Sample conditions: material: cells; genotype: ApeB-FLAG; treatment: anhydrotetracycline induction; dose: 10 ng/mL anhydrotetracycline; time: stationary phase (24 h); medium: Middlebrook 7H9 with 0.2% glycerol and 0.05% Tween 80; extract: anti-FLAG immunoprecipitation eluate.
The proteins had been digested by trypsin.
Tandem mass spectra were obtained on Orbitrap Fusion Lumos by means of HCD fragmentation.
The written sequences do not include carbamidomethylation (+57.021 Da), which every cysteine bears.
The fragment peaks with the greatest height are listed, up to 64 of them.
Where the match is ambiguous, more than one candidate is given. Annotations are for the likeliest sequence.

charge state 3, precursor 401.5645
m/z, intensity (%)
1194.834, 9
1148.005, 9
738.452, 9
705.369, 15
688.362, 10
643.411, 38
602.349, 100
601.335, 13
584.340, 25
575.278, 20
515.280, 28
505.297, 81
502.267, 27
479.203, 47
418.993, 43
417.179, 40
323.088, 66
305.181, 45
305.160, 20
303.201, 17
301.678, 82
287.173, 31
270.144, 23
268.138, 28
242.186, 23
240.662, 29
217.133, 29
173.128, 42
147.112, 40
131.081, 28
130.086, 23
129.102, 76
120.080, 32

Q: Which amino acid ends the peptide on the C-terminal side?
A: Lysine, written K.

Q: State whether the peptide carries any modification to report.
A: No.

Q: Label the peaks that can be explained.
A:
  147.112 y1 +K
  305.181 y3 +GT
  505.297 y5 +SL
  602.349 y6 +P
  301.678 y6^2+
  242.186 b2 +LK
  502.267 b4 +EM
  601.335 b5 +V
  129.102 y1-H2O
  130.086 y1-NH3
  287.173 y3-H2O
  584.340 y6-H2O

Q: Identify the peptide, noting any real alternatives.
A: LKEMVPSLGTK, probability 99%